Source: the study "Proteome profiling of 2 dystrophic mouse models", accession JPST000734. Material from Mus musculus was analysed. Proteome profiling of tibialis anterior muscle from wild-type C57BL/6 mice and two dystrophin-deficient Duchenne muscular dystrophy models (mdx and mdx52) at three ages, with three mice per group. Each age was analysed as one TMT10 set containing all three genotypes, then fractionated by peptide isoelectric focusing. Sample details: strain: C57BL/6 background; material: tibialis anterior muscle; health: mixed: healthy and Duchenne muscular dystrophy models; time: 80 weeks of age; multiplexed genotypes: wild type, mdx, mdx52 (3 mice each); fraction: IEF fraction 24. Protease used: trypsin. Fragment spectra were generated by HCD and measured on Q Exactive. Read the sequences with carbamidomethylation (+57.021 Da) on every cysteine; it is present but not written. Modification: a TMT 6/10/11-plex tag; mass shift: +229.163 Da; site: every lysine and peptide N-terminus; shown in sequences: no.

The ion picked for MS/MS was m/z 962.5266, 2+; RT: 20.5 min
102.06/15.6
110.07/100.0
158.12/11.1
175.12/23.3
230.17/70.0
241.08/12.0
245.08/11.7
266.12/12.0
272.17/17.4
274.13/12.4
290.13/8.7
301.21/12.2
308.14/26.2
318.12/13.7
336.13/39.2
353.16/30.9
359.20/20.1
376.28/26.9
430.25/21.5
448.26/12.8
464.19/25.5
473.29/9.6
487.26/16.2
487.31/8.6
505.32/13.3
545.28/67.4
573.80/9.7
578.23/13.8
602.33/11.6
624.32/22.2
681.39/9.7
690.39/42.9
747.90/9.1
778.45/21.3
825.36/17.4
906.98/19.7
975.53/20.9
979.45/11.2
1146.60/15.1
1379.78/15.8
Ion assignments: imm E at 102.06 | tag ion at 230.17 | b1 at 301.21 | y1 at 376.28 | b2 at 430.25 | y2-H2O at 487.31 | y2 at 505.32 | b3 at 545.28 | b6++ at 573.80 | internal N(deam)EK at 602.33 | y8-H2O++ at 681.39 | y8++ at 690.39 | y9++ at 747.90 | y5 at 778.45 | b6 at 1146.60 | y8 at 1379.78
Shortlist:
- AEN(deam)EKDATTEK - confident
Molecular formula: C73[13C]12H141N16[15N]3O30; Share of listed intensity explained: 42%; Bond coverage: 6 of 10; Source protein: Ryanodine receptor 1 (Ryr1, E9PZQ0); Residues: 1374-1384; Stretches of unproven order: E4-D6, A7-T9